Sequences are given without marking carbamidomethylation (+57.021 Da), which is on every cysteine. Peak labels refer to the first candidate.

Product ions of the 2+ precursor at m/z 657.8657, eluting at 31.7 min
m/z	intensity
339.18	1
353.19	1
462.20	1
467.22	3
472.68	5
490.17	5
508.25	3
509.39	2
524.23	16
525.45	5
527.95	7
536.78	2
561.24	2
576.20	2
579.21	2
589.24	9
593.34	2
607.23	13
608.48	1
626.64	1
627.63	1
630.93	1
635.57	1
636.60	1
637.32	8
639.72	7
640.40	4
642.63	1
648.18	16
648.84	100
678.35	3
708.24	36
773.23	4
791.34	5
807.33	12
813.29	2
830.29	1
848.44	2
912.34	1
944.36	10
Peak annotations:
ion	m/z
y3	339.18
y5	467.22
y10 2+	472.68
b4-H2O	490.17
b4	508.25
y6	524.23
a5	579.21
b5-H2O	589.24
y12 2+	593.34
b5	607.23
y7	637.32
precursor-H2O 2+	648.84
b6	678.35
y8	708.24
b7-H2O	773.23
b7	791.34
y9	807.33
b8	848.44
y10	944.36
Shortlist: {"ELQHVALGGAGTR(+6.02)": 0.99}
PTMs: a heavy SILAC label on R13 | Elemental formula: C49[13C]6H93N19O18 | Theoretical neutral mass: 1313.7147 Da | Share of listed intensity explained: 79% | Bond coverage: 8 of 12

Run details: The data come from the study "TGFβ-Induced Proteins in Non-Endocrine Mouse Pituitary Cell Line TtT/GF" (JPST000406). Material from Mus musculus was analysed. The study asks which proteins are induced by TGFβ in the mouse pituitary cell line TtT/GF, which has folliculostellate and pericyte-like properties. SILAC was used: vehicle-treated cells in light medium were mixed with heavy-labelled cells treated with TGFβ or with the TGFβ receptor I inhibitor SB431542, in three experiments, with fractionated samples measured twice. Sample conditions: strain: TtT/GF; material: cultured cells; silac mix: vehicle (light) and TGFβ (heavy); fraction: fraction 15. The digesting enzyme was trypsin. Instrument used: LTQ Orbitrap. MS2 resolution: low (0.5 m/z tolerance).